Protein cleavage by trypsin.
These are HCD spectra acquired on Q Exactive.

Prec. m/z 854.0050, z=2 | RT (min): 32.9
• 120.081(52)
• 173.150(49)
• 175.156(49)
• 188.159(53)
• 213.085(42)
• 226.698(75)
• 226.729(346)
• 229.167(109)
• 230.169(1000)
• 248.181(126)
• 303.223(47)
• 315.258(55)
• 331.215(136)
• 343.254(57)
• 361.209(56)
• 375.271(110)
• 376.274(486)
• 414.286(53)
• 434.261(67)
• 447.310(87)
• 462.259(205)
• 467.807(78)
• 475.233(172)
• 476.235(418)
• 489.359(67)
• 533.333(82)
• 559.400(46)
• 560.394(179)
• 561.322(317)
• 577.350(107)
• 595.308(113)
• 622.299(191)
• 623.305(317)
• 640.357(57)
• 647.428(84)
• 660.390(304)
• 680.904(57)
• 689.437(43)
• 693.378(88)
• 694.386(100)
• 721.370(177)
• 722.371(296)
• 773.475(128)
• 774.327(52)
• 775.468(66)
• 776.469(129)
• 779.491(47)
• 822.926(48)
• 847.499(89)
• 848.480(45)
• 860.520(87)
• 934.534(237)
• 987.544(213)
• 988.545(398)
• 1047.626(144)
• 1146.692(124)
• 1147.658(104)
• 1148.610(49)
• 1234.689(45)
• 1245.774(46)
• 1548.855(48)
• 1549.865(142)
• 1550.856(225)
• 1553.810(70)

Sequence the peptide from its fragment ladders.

The precursor m/z of 854.0050 at charge 2+ translates to a neutral mass of 1705.995 Da.

Series: y; read from: C-terminus; start: water plus a proton (19.018):
y1 376.274: +357.256 = K(+229.16)
y2 447.310: +71.036 = A
y3 560.394: +113.084 = L/I
y4 689.437: +129.043 = E
y6 847.499: +158.062 = a gap (could be A + S, or G + T, in either order)
y7 934.534: +87.035 = S
y8 1047.626: +113.092 = L/I
y9 1146.692: +99.066 = V
y10 1245.774: +99.082 = V
From the end of the y ladder to the whole peptide (MH+): 461.23 = a stretch of undetermined residues

b series, read from the N-terminus, starting from a proton (1.007):
b1 331.215: +330.208 = T with the terminal +229.16
b2 462.259: +131.044 = M
b3 561.322: +99.063 = V
b4 660.390: +99.068 = V
b5 773.475: +113.085 = L/I
b6 860.520: +87.045 = S

What the steps support is [TMT6plex]-TMVVLS<gap 158.062>ELAK[TMT6plex]; they leave the rest open. L stands for leucine or isoleucine, which have the same mass.

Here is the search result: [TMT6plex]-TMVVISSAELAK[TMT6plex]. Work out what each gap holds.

158.062 = SA (calculated 158.069)
Peptide mass: 1706.005 Da (calculated).

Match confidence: very strong, 99%
Labelled peaks: 230.169 whole tag, 303.223 a(1)+, 331.215 b(1)+, 376.274 y(1)+, 434.261 a(2)+, 447.310 y(2)+, 462.259 b(2)+, 533.333 a(3)+, 560.394 y(3)+, 561.322 b(3)+, 660.390 b(4)+, 689.437 y(4)+, 773.475 b(5)+, 847.499 y(6)+, 860.520 b(6)+, 934.534 y(7)+, 1047.626 y(8)+, 1146.692 y(9)+, 1245.774 y(10)+